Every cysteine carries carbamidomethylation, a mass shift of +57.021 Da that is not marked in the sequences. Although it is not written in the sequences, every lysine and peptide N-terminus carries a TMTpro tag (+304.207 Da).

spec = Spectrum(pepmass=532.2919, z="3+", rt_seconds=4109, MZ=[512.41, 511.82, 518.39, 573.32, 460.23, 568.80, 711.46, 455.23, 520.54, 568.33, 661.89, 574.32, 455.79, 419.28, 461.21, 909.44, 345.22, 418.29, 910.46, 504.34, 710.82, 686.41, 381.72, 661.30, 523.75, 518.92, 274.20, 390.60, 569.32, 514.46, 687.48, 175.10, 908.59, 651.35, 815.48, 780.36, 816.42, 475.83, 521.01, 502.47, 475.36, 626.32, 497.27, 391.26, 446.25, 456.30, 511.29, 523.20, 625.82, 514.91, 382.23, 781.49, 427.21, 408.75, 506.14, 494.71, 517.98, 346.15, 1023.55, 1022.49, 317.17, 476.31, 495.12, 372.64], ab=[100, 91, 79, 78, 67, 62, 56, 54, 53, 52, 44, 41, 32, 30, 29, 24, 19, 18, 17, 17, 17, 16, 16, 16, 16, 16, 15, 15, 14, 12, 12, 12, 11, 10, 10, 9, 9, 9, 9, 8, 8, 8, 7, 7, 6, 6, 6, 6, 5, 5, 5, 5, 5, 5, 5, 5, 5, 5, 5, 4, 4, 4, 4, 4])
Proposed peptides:
  SASTEELIDAVR	secure, 99%
Elemental formula: C61[13C]7H116N16[15N]2O25 | Calculated monoisotopic mass: 1593.8535 Da | Share of listed intensity explained: 42% | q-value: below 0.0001 | Neutral mass: 1593.854 Da
Peak assignments:
y(1) 175.10
y(2) 274.20
y(3) 345.22
y(4) 460.23
y(5) 573.32
y(6) 686.41
y(7) 815.48
y(9)²⁺ 523.75
b(4) 651.35
b(5) 780.36
b(6) 909.44
b(6)²⁺ 455.23
b(7) 1022.49
b(7)²⁺ 511.82
b(8)²⁺ 568.80
b(9)²⁺ 625.82
b(10)²⁺ 661.30
b(11)²⁺ 710.82
y(9)-H2O²⁺ 514.46
b(5) M+1 781.49
b(6) M+1 910.46

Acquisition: Sample organism: Streptomyces formicae. Cleavage enzyme: trypsin. Precursors were fragmented using CID; instrument: Orbitrap Eclipse. MS2 resolution: low (0.5 m/z tolerance).